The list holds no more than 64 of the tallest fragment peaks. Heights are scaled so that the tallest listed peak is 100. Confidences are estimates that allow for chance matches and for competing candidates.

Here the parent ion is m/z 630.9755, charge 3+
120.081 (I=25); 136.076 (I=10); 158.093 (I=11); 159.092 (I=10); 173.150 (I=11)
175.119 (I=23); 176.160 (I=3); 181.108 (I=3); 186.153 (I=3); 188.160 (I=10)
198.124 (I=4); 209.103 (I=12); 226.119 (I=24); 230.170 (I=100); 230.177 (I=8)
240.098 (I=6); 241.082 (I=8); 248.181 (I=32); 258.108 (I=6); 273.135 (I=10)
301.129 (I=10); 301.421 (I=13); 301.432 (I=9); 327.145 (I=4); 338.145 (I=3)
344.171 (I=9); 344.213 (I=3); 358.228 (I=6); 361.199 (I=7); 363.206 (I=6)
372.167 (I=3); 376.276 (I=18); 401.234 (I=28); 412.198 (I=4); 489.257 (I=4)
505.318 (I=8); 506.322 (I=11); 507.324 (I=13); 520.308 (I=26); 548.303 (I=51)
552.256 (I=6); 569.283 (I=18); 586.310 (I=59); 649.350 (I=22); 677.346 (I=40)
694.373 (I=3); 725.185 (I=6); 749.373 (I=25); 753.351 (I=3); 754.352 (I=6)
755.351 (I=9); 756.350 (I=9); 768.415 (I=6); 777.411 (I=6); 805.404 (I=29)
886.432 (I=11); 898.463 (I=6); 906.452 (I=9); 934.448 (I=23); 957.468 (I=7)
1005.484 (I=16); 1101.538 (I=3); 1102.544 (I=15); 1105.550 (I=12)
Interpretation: [+229.1629]-GGGFEQEAHYPQWR
P(correct): 99%
Modifications: a TMT 6/10/11-plex tag on the N-terminus
Chemical formula: C83[13C]4H120N23[15N]O24
Monoisotopic mass: 1889.9012 Da
Intensity explained: 73%
Bonds covered: 12 of 13
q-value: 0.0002
Protein: Myotubularin-related protein 9 (Mtmr9, Q9Z2D0)
Protein's organism: Mus musculus
Neutral mass: 1889.905 Da
Peak annotations:
  120.08 imm. F
  136.08 imm. Y
  158.09 y1-NH3
  159.09 imm. W
  175.12 y1
  181.11 AH-CO internal
  198.12 PQ-CO internal
  209.10 AH internal
  226.12 PQ internal
  230.17 tag ion
  240.10 EQ-H2O internal
  258.11 EQ internal
  273.14 HY-CO internal
  301.13 HY internal
  338.15 EAH internal
  344.17 y2-NH3
  344.21 b2
  361.20 y2
  372.17 AHY internal
  401.23 b3
  412.20 PQW internal
  489.26 y3
  520.31 a4
  548.30 b4
  569.28 y4-NH3
  586.31 y4
  649.35 a5
  677.35 b5
  749.37 y5
  777.41 a6
  805.40 b6
  886.43 y6
  906.45 a7
  934.45 b7
  957.47 y7
  1005.48 b8

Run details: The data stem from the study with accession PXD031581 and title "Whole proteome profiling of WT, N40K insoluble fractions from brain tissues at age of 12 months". The sample analysed here came from Mus musculus. Experimental condition: run type: fraction series; material: hippocampus; time: 12 months of age; extract: RIPA-insoluble fraction (8 M urea, 2% SDS); tmt mix: wild type and N40K transgenic; fraction: 35. The protein sample was treated with trypsin for digestion. Note that the data were acquired on Q Exactive HF with HCD fragmentation.